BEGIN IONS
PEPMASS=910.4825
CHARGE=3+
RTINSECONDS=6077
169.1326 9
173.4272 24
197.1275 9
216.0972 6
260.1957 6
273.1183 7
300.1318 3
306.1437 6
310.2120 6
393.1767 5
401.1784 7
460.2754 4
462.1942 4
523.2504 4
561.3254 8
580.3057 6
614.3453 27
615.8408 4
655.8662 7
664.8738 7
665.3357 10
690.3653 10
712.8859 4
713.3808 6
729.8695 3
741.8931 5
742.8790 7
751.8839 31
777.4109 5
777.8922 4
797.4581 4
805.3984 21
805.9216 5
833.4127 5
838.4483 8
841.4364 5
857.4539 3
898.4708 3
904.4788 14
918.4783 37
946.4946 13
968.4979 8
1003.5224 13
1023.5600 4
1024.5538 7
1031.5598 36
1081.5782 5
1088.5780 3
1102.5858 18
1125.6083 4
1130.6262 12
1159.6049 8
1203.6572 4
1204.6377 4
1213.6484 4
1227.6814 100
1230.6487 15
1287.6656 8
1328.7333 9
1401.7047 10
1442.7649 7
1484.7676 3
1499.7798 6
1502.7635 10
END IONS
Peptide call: AAYSSGKPALGVGAGNTPVIIDETAEIK
Reliability: firm
Formula: C120H197N31O41
Calculated monoisotopic mass: 2728.4283 Da
Protein: Aldehyde-alcohol dehydrogenase (adhE, A0ABV1D561)
Location: 209-236
Explained peaks:
int. PV-28	169.1326
int. PV	197.1275
int. NT	216.0972
y2	260.1957
int. GNT	273.1183
int. GAGN	300.1318
b3	306.1437
int. PVI	310.2120
b4	393.1767
y4	460.2754
b5-18	462.1942
y5	561.3254
b13^2	580.3057
y11^2	614.3453
y12-18^2	655.8662
y12^2	664.8738
b7	665.3357
y6	690.3653
y13-18^2	712.8859
y13-17^2	713.3808
y14-17^2	741.8931
b17-18^2	742.8790
b17^2	751.8839
y15-17^2	777.4109
y7	805.3984
y16-17^2	805.9216
b9	833.4127
b19-17^2	841.4364
prec-18^3	904.4788
y8	918.4783
b10	946.4946
b11	1003.5224
y21-17^2	1024.5538
y9	1031.5598
y22-17^2	1088.5780
b12	1102.5858
y23^2	1125.6083
y10	1130.6262
b13	1159.6049
y25-18^2	1203.6572
y11	1227.6814
b14	1230.6487
b15	1287.6656
y12	1328.7333
b16	1401.7047
y13	1442.7649
b17-18	1484.7676
y14	1499.7798
b17	1502.7635

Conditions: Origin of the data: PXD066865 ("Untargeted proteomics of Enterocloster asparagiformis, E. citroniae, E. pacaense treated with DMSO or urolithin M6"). Sample details: material: cell lysate; treatment: vehicle (DMSO); time: 4 h. Protease for the digest: trypsin. Data acquired on Orbitrap Fusion.